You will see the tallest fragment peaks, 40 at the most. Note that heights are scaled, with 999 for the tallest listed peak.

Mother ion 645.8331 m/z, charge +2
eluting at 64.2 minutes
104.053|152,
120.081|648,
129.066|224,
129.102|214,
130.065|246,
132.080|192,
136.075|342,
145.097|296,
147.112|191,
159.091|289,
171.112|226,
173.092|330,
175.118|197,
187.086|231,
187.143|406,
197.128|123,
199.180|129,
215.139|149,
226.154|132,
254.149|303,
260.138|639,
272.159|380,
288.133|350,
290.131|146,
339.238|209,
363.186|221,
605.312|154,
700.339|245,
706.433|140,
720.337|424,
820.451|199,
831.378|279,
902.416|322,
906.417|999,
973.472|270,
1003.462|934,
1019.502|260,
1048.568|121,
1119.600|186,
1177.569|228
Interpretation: LGTLWDELSEK
Posterior probability: 99%
Other contenders: none in contention
Modifications: none
Molecular formula: C58H91N13O20
Monoisotopic mass: 1289.6503 Da
Precursor mass error: +1.0 ppm
Matched intensity: 33%
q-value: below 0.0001
Source protein: Tripeptidyl-peptidase 2 (LOC116291795, A0A6P8HGB2)
Location: 1031-1041
Stretches of unproven order: E7-L8, S9-E10
What each peak is: [(906.42, "y7"), (720.34, "y6"), (272.16, "b3"), (254.15, "b3-18"), (159.09, "W immonium"), (1019.50, "y8"), (1177.57, "y10"), (171.11, "b2"), (363.19, "y3"), (129.10, "y1-18"), (147.11, "y1"), (605.31, "y5")]
Probably mixed in: TWTAMNTYFR (2+, m/z 645.80): y1 175.12, b2 288.13, y5 700.34, y6 831.38, y7 902.42, y8 1003.46

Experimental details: Biological source: Actinia fragacea. Conditions of this sample: material: nematocysts; extract: SDT buffer protein extract, trypsin digest. The peptides come from proteins digested with trypsin. MS instrument: Q Exactive HF.